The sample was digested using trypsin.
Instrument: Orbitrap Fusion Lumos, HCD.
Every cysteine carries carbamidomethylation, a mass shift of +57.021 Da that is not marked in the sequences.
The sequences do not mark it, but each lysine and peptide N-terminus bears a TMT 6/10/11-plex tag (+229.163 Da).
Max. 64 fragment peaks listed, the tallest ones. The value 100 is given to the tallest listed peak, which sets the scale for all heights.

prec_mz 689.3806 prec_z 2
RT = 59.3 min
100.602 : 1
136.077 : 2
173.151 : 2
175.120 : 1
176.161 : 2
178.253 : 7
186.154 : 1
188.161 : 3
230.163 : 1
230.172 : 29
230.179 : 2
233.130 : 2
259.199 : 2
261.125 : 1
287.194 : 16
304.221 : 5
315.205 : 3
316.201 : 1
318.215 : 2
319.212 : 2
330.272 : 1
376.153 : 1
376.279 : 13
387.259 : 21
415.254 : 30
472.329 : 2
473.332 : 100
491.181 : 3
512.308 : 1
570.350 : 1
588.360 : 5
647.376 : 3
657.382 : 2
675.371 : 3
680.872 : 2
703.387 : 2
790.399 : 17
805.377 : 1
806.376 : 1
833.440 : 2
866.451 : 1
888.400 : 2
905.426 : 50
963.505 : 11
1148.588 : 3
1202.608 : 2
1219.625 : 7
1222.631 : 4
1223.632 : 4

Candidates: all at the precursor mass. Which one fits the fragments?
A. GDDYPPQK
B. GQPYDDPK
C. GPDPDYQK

B
Matched fragment ions of the b and y series: 2 for A, 12 for B and 2 for C.

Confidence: 0.99
Assigned peaks:
m/z 376.279: y1
m/z 473.332: y2
m/z 588.360: y3
m/z 703.387: y4
m/z 866.451: y5
m/z 963.505: y6
m/z 287.194: b1
m/z 415.254: b2
m/z 512.308: b3
m/z 675.371: b4
m/z 790.399: b5
m/z 905.426: b6
m/z 570.350: y3-H2O
m/z 888.400: b6-NH3
m/z 259.199: a1
m/z 387.259: a2
m/z 647.376: a4
m/z 680.872: parent-NH3^2+
m/z 233.130: internal-PY-CO
m/z 261.125: internal-PY
m/z 376.153: internal-PYD
m/z 491.181: internal-PYDD
m/z 136.077: Imm-Y
m/z 230.172: cleaved tag